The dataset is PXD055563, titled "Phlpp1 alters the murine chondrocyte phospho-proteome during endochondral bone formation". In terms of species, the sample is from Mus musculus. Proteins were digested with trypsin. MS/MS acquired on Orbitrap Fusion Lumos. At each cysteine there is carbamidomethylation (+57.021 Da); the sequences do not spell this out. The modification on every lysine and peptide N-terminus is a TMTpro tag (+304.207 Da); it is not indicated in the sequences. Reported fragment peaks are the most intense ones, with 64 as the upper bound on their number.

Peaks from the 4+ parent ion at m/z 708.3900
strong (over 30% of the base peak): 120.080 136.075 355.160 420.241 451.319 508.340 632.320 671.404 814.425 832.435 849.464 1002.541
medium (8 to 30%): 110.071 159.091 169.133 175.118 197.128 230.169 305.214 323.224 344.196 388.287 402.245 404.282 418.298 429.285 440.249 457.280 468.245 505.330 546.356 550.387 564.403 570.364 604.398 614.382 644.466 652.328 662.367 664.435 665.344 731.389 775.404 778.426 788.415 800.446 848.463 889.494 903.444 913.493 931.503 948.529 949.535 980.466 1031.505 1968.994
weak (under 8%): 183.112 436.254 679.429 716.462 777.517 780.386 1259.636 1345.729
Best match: DPDVTVAPVFLLGESSVEYGK (prob. 0.99)
Mods: only the fixed ones
Chemical formula: C117[13C]14H206N24[15N]4O40
Calculated monoisotopic mass: 2829.5297 Da
Matched intensity: 58%
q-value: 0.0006
Protein: Fatty acid desaturase 3 (Fads3, Q9JJE7)
Organism: Mus musculus
Order not shown by the fragments: P2-D3, P8-F10, G13-V17
Marked peaks:
imm(F) 120.080
imm(Y) 136.075
internal PV-CO 169.133
internal PV 197.128
cleaved tag 305.214
internal PVF 344.196
b1 420.241
y1 451.319
internal PVFL 457.280
y2 508.340
internal PVFLL 570.364
b3 632.320
y3 671.404
b4 731.389
y4 800.446
b5-H2O 814.425
b5 832.435
b6-H2O 913.493
b6 931.503
b7 1002.541
y9 1259.636
b10 1345.729